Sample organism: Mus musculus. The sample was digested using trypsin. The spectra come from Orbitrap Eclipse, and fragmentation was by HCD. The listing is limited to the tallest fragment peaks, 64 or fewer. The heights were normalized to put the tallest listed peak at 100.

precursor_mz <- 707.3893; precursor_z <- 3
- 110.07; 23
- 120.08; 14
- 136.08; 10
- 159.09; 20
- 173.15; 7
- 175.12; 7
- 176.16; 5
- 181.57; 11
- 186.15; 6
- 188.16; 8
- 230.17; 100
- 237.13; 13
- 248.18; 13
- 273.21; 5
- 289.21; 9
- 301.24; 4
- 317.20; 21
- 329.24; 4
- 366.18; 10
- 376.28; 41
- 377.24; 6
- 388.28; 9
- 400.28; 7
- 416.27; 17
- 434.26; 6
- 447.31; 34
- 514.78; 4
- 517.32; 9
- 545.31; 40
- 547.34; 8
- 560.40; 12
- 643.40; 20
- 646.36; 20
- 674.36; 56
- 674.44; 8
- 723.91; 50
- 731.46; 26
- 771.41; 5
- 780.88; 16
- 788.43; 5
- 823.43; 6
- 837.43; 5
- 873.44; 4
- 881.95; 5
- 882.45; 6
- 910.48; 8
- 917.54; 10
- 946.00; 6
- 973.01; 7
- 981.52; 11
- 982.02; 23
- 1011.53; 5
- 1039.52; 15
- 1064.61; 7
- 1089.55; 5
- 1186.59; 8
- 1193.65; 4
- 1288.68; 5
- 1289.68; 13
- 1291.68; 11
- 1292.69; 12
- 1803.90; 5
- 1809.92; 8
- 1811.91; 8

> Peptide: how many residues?
14 residues in total.

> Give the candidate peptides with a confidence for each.
[TMT6plex]-SVEEPREFWGNIAK[TMT6plex]
Match probability: 99%

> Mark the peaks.
376.28 is y_1 +K[TMT6plex], 447.31 is y_2 +A, 560.40 is y_3 +I, 674.44 is y_4 +N, 731.46 is y_5 +G, 917.54 is y_6 +W, 1064.61 is y_7 +F, 1193.65 is y_8 +E, 723.91 is y_10²⁺ +PR, 788.43 is y_11²⁺ +E, 317.20 is b_1 +[TMT6plex]-S, 416.27 is b_2 +V, 545.31 is b_3 +E, 674.36 is b_4 +E, 771.41 is b_5 +P, 780.88 is b_11²⁺, 837.43 is b_12²⁺ +I, 910.48 is b_6-NH3, 1039.52 is b_7-NH3, 1186.59 is b_8-NH3, 289.21 is a_1, 388.28 is a_2, 517.32 is a_3, 646.36 is a_4, 120.08 is imm. F, 159.09 is imm. W, 230.17 is intact tag

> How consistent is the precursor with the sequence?
Theory gives m/z 707.3895; the error is then -0.3 ppm.

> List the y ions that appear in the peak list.
y1, y2, y3, y4, y5, y6, y7, y8, y10 and y11.